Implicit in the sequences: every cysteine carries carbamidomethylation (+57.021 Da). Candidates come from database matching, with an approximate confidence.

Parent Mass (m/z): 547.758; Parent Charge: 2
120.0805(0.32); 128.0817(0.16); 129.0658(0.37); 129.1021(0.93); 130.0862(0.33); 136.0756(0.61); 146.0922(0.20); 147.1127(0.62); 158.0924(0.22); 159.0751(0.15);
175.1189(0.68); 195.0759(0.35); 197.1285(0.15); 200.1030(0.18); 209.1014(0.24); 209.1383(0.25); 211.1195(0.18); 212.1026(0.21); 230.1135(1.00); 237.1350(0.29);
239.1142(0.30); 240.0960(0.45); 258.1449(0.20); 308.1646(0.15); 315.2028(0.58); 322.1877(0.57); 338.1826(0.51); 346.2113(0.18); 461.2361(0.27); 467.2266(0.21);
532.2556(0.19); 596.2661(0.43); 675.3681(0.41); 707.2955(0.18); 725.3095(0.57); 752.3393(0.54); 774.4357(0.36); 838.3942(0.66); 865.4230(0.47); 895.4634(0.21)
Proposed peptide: QQLEEEYR
Match confidence: 99%
Mods: none | Share of listed intensity explained: 32% | Bond coverage: 6 of 7 | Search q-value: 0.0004 | Source protein: Xaa-Pro aminopeptidase 2 (XPNPEP2, A0A8V0YRT8) | Species: Gallus gallus | Stretches of unproven order: none
What each peak is: 136.08 -> Y immonium, 158.09 -> y1-17, 175.12 -> y1, 239.11 -> b2-18, 240.10 -> b2-17, 338.18 -> y2, 467.23 -> y3, 596.27 -> y4, 707.30 -> y5-18, 725.31 -> y5, 838.39 -> y6
Probably mixed in: TQIGYGCPAK (2+, m/z 547.77): 147.11 -> y1, 230.11 -> b2, 315.20 -> y3, 532.26 -> y5, 752.34 -> y7, 865.42 -> y8

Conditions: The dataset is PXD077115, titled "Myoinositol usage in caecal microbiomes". Sample from Gallus gallus. Conditions of this sample: material: enrichment culture cell pellet from caecal digesta; treatment: 13C-labelled myo-inositol, 1 mM; dose: 1 mM; time: 8 hour incubation; medium: anaerobic minimal medium, 39 °C. The peptides result from digestion with trypsin. Acquisition: HCD on Q Exactive HF.